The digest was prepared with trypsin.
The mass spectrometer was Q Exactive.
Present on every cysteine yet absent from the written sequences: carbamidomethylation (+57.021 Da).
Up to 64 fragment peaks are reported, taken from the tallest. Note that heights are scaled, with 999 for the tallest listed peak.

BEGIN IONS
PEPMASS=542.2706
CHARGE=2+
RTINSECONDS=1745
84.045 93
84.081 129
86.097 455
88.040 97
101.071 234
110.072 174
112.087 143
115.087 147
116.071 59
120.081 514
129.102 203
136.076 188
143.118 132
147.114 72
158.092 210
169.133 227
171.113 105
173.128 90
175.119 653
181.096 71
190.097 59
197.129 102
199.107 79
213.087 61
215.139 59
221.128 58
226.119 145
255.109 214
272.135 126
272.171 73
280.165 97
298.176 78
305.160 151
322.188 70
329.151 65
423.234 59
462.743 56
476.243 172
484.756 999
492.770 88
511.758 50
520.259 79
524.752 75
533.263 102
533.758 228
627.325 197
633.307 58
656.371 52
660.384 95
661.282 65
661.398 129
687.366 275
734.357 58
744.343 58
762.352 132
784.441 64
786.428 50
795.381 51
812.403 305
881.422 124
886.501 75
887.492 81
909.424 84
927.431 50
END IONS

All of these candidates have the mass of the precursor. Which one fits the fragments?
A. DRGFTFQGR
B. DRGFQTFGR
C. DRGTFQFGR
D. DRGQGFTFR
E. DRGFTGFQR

D; DRGQGFTFR. A count of matched b and y ions gives 6 for A, 6 for B, 6 for C, 9 for D and 6 for E.

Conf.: near certain, 99%
Fragment ions: 84.045 [Q-NH3 immonium] | 88.040 [a_1] | 101.071 [Q immonium] | 112.087 [R-NH3 immonium] | 120.081 [F immonium] | 158.092 [y_1-NH3] | 175.119 [y_1] | 255.109 [b_2-NH3] | 272.135 [b_2] | 305.160 [y_2-NH3] | 322.188 [y_2] | 423.234 [y_3] | 476.243 [y_8-NH3 2+] | 484.756 [y_8 2+] | 533.263 [p-H2O 2+] | 533.758 [p-NH3 2+] | 627.325 [y_5] | 734.357 [a_7] | 744.343 [b_7-H2O] | 762.352 [b_7] | 795.381 [y_7-NH3] | 812.403 [y_7] | 881.422 [a_8] | 909.424 [b_8]